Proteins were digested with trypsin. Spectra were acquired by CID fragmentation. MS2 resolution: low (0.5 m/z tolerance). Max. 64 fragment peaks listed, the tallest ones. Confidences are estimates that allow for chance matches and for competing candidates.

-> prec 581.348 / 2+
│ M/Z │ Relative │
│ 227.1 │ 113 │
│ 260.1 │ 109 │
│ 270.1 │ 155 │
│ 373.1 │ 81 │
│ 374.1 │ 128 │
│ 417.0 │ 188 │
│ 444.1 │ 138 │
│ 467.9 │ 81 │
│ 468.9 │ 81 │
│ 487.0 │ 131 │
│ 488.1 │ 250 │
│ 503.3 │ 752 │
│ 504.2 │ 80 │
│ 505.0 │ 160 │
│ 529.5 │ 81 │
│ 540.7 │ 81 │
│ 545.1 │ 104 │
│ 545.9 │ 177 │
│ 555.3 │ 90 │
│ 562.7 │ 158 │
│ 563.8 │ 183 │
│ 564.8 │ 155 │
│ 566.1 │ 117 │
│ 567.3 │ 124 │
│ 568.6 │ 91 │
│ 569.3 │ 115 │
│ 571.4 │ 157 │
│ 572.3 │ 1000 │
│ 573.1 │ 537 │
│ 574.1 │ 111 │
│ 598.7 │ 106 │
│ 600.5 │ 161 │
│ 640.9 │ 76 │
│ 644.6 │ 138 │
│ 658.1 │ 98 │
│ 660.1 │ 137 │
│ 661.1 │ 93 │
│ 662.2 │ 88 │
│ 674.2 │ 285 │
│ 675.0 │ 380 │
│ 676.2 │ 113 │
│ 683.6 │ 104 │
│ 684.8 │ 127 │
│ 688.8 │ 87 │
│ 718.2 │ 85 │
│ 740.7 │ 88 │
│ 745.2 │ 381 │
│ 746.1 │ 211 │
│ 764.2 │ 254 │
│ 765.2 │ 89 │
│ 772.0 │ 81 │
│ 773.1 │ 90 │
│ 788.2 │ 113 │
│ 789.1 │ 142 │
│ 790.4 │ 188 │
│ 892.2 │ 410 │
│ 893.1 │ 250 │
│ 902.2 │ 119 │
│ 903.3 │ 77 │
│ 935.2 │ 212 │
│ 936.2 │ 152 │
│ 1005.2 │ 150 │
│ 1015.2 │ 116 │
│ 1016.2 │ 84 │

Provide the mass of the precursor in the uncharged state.
1160.681 Da. Working: subtract the proton mass 1.00728 from the m/z, then multiply by 2.

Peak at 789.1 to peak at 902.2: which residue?
The gap equals 113.1 and corresponds to leucine or isoleucine (L/I), which has a residue mass of 113.1.

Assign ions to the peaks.
y2 +LK (260.1), y3 +L (373.1), y4 +A (444.1), y6 +TE (674.2), y7 +A (745.2), y8 +F (892.2), y9 +L (1005.2), y9^2 (503.3), b3 +GVL (270.1), b4 +F (417.0), b5 +A (488.1), b7 +TE (718.2), b8 +A (789.1), b9 +L (902.2), b10 +L (1015.2), p-H2O^2 (572.3), y7 M+1 (746.1), y8 M+1 (893.1), b9 M+1 (903.3), b10 M+1 (1016.2)

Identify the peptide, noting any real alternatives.
GVLFATEALLK, 99%